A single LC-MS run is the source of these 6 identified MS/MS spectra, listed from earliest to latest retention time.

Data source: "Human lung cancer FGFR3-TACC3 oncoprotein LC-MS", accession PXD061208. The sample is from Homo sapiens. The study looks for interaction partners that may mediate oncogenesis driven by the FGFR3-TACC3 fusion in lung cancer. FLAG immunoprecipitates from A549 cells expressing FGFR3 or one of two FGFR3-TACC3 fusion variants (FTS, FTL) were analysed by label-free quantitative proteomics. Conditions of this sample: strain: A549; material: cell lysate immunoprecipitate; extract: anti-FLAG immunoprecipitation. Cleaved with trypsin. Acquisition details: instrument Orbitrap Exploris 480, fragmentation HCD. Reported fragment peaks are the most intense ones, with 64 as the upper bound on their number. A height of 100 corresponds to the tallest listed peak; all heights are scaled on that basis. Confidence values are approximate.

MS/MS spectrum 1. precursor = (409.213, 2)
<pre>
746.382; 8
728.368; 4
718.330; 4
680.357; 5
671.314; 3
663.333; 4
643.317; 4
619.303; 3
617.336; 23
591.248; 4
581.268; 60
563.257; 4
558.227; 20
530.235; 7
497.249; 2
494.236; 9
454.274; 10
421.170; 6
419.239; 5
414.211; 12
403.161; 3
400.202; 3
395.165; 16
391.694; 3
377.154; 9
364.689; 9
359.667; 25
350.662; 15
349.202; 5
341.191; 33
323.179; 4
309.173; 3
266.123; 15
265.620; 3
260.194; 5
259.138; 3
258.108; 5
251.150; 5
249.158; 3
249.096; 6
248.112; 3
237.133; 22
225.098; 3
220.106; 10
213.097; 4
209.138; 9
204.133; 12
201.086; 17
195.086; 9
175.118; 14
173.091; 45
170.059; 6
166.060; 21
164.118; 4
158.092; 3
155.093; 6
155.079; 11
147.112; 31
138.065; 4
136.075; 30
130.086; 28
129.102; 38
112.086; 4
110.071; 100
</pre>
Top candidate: AEYLHGK
Probability correct: 0.99
Next best: none
Peak identities: 110.071 -> imm(H) | 173.091 -> a2 | 129.102 -> y1-H2O | 341.191 -> y3 | 147.112 -> y1 | 136.075 -> imm(Y) | 130.086 -> y1-NH3 | 617.336 -> y5 | 201.086 -> b2 | 414.211 -> int(YLH) | 204.133 -> y2 | 454.274 -> y4 | 195.086 -> int(HG) | 364.689 -> y6-H2O^2 | 746.382 -> y6 | 251.150 -> int(LH) | 643.317 -> a6 | 323.179 -> y3-H2O | 728.368 -> y6-H2O | 400.202 -> prec-H2O^2 | 309.173 -> y5^2 | 671.314 -> b6

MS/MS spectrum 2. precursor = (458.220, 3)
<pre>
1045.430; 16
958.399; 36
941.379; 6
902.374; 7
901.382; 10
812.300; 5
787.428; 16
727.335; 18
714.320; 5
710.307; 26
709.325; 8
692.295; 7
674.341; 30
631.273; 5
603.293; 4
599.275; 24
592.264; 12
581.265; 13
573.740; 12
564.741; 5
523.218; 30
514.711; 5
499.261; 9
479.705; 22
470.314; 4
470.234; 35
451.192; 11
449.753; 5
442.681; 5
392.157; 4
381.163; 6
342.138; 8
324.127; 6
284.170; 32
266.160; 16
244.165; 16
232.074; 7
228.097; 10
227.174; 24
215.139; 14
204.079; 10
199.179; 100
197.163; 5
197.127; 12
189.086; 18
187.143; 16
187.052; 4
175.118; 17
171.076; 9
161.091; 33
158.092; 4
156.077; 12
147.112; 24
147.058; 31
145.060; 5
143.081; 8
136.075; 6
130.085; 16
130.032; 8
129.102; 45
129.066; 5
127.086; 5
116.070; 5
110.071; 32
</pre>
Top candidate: LLTSGC[+71.0371]QEGEHK
Probability correct: 0.90
Next best: none
Peak identities: 199.179 -> a2 | 129.102 -> y1-H2O | 958.399 -> y8 | 470.234 -> y4 | 161.091 -> int(TS-CO) | 284.170 -> y2 | 110.071 -> imm(H) | 523.218 -> y9^2 | 710.307 -> y6-NH3 | 599.275 -> y5 | 147.112 -> y1 | 227.174 -> b2 | 479.705 -> y8^2 | 727.335 -> y6 | 189.086 -> int(TS) | 1045.430 -> y9 | 130.085 -> y1-NH3 | 266.160 -> y2-H2O | 187.143 -> int(LT-CO) | 215.139 -> int(LT) | 581.265 -> y5-H2O | 573.740 -> y10^2 | 197.127 -> int(LT-H2O) | 451.192 -> y7^2 | 204.079 -> int(GC[+71.0371]-CO) | 901.382 -> y7 | 171.076 -> int(TS-H2O) | 709.325 -> y6-H2O | 232.074 -> int(GC[+71.0371]) | 324.127 -> int(GEH) | 941.379 -> y8-NH3 | 145.060 -> int(SG) | 564.741 -> y10-H2O^2 | 442.681 -> y7-NH3^2 | 514.711 -> y9-NH3^2

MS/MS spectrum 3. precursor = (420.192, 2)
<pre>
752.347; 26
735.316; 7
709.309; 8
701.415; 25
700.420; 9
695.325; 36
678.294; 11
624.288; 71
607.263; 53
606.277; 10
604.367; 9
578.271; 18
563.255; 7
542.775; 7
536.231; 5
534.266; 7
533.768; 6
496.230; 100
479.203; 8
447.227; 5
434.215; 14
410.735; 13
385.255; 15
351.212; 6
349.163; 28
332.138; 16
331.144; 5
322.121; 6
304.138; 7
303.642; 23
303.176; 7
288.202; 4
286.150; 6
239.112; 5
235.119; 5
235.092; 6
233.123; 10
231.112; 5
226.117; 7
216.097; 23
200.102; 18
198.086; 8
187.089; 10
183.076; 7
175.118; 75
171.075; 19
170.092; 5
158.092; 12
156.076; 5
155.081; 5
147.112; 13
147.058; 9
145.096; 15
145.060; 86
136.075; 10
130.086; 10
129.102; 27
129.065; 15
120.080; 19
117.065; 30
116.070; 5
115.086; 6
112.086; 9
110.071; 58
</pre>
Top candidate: SGAQFC[+71.0371]R
Probability correct: 0.90
Next best: none
Peak identities: 496.230 -> y3 | 145.060 -> b2 | 175.118 -> y1 | 624.288 -> y4 | 607.263 -> y4-NH3 | 695.325 -> y5 | 117.065 -> a2 | 349.163 -> y2 | 752.347 -> y6 | 216.097 -> b3 | 120.080 -> imm(F) | 200.102 -> int(AQ) | 332.138 -> y2-NH3 | 129.065 -> int(GA) | 158.092 -> y1-NH3 | 678.294 -> y5-NH3 | 606.277 -> y4-H2O | 112.086 -> imm(R-NH3) | 198.086 -> b3-H2O | 479.203 -> y3-NH3 | 304.138 -> y4-NH3^2 | 735.316 -> y6-NH3 | 322.121 -> int(FC[+71.0371])

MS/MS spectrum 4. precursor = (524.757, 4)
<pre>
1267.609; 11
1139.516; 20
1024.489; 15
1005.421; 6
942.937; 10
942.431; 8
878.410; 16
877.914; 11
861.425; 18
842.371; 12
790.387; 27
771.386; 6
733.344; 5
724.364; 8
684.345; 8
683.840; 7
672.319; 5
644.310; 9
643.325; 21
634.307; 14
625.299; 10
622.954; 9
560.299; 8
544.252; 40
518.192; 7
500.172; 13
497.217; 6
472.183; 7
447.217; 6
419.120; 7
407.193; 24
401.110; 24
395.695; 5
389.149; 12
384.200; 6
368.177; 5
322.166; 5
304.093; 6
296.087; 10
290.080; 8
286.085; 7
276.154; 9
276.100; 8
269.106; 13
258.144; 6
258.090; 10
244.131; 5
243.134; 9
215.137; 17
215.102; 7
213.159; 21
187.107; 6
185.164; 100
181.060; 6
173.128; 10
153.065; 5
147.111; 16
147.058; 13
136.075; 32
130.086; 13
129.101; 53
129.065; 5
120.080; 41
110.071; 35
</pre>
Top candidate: VIEC[+71.0371]DVVKDYAFVHMEK
Probability correct: 0.90
Next best: none
Peak identities: 185.164 -> a2 | 129.101 -> y1-H2O | 120.080 -> imm(F) | 544.252 -> y4 | 110.071 -> imm(H) | 136.075 -> imm(Y) | 790.387 -> y6 | 401.110 -> int(EC[+71.0371]D-H2O) | 407.193 -> y3 | 643.325 -> y5 | 213.159 -> b2 | 1139.516 -> y9 | 861.425 -> y7 | 215.137 -> int(IE-CO) | 147.111 -> y1 | 878.410 -> y14^2 iso1 | 1024.489 -> y8 | 634.307 -> y10^2 | 269.106 -> int(HM) | 130.086 -> y1-NH3 | 389.149 -> int(C[+71.0371]DV) | 1267.609 -> y10 | 877.914 -> y14^2 | 942.937 -> y15^2 iso1 | 625.299 -> y10-H2O^2 | 276.154 -> y2 | 243.134 -> int(IE) | 724.364 -> y12-H2O^2 | 290.080 -> int(C[+71.0371]D) | 942.431 -> y15^2 | 684.345 -> y11^2 iso1 | 276.100 -> int(EC[+71.0371]-CO) | 286.085 -> int(EC[+71.0371]-H2O) | 215.102 -> int(DV) | 419.120 -> int(EC[+71.0371]D) | 683.840 -> y11^2 | 518.192 -> int(EC[+71.0371]DV) | 187.107 -> int(DV-CO) | 304.093 -> int(EC[+71.0371]) | 497.217 -> int(VHME) | 258.144 -> y2-H2O | 384.200 -> int(FVH) | 395.695 -> y6^2 | 322.166 -> y5^2

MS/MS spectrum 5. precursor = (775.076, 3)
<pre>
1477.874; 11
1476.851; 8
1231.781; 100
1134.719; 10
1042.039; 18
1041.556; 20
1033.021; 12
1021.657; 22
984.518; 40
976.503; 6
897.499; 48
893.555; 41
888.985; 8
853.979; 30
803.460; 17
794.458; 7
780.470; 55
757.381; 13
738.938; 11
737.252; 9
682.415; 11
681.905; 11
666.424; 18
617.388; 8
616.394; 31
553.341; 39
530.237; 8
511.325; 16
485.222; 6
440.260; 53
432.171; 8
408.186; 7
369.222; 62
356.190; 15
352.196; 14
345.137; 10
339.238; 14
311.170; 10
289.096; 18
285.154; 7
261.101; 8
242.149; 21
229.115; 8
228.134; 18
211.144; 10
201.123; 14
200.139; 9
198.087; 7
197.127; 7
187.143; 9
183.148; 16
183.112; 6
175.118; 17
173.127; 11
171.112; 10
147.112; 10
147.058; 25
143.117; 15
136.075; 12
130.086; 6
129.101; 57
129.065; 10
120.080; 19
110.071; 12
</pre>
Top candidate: AGLNC[+71.0371]STENMPIKINLIAPPR
Probability correct: 0.90
Next best: none
Peak identities: 1231.781 -> y11 | 369.222 -> y3 | 780.470 -> y7 | 440.260 -> y4 | 897.499 -> y16^2 | 893.555 -> y8 | 984.518 -> y17^2 | 553.341 -> y5 | 616.394 -> y11^2 | 853.979 -> y15^2 | 1021.657 -> y9 | 242.149 -> b3 | 1041.556 -> y18^2 | 666.424 -> y6 | 289.096 -> int(NC[+71.0371]) | 228.134 -> int(LN) | 803.460 -> y14^2 | 175.118 -> y1 | 511.325 -> y9^2 | 183.148 -> int(PI-CO) | 143.117 -> int(GL-CO) | 356.190 -> b4 | 339.238 -> int(PIK) | 352.196 -> y3-NH3 | 1033.021 -> y18-NH3^2 | 681.905 -> y12^2 | 738.938 -> y13^2 | 1134.719 -> y10 | 211.144 -> int(PI) | 171.112 -> int(GL) | 345.137 -> int(TEN) | 129.065 -> b2 | 200.139 -> int(LN-CO) | 261.101 -> int(NC[+71.0371]-CO) | 1476.851 -> y13 | 432.171 -> int(STEN) | 530.237 -> b5 | 888.985 -> y16-NH3^2 | 285.154 -> int(GLN) | 794.458 -> y14-H2O^2

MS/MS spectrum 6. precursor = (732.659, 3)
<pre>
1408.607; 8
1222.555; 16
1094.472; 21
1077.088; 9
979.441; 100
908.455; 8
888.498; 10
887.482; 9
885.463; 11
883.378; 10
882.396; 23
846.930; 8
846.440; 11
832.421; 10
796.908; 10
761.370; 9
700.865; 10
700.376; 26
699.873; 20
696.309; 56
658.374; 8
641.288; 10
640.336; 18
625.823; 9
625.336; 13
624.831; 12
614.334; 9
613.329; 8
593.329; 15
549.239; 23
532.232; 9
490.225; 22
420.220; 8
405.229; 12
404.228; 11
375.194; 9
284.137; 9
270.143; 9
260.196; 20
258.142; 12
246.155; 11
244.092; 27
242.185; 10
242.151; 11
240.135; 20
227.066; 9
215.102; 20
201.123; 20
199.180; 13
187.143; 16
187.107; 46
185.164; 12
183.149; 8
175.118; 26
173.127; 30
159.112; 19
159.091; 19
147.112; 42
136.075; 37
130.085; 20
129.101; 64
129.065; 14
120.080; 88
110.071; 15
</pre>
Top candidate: GAQDPTAFSVQDPWFC[+71.0371]EAR
Probability correct: 0.90
Next best: none
Peak identities: 979.441 -> y7 | 120.080 -> imm(F) | 696.309 -> y5 | 175.118 -> y1 | 882.396 -> y6 | 549.239 -> y4 | 490.225 -> y7^2 | 1094.472 -> y8 | 159.091 -> imm(W) | 129.065 -> b2 | 246.155 -> y2 | 641.288 -> b7 | 270.143 -> int(PTA) | 375.194 -> y3 | 1408.607 -> y11